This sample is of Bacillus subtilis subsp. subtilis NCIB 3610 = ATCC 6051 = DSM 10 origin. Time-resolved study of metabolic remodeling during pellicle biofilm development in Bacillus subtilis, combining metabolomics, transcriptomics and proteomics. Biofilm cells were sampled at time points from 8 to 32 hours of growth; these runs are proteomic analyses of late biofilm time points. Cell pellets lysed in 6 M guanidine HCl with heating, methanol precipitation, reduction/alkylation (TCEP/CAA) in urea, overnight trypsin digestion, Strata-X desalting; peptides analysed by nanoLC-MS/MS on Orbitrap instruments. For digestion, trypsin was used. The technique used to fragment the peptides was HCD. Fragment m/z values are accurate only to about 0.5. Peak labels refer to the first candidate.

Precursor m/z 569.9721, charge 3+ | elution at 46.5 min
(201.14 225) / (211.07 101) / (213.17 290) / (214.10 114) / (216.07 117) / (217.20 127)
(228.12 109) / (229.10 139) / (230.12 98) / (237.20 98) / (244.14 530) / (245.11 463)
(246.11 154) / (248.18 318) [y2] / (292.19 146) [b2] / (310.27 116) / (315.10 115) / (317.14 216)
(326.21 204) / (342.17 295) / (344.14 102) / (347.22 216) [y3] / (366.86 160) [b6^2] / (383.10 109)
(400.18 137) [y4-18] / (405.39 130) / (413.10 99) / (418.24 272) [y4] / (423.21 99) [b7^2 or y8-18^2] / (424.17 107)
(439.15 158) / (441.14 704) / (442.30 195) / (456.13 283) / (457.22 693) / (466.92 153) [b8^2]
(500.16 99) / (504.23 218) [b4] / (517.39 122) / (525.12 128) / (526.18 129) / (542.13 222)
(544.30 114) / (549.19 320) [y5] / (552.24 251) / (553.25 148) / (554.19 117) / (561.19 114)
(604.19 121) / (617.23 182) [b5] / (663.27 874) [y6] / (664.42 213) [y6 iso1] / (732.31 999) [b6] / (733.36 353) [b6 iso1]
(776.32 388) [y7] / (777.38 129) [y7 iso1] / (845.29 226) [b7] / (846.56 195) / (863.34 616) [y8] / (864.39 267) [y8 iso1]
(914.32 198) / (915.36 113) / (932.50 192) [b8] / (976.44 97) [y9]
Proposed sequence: KYPDIDISLNMAVTK
Chance of being right: 99%
Next best: -
Modifications: none
Formula: C76H126N18O24S
Precursor error: +1.8 ppm
Intensity explained: 45%
Bonds covered: 11 of 14
Measured neutral mass: 1706.894 Da
Residues whose order the peaks leave open: K1-Y2, P3-D4, T14-K15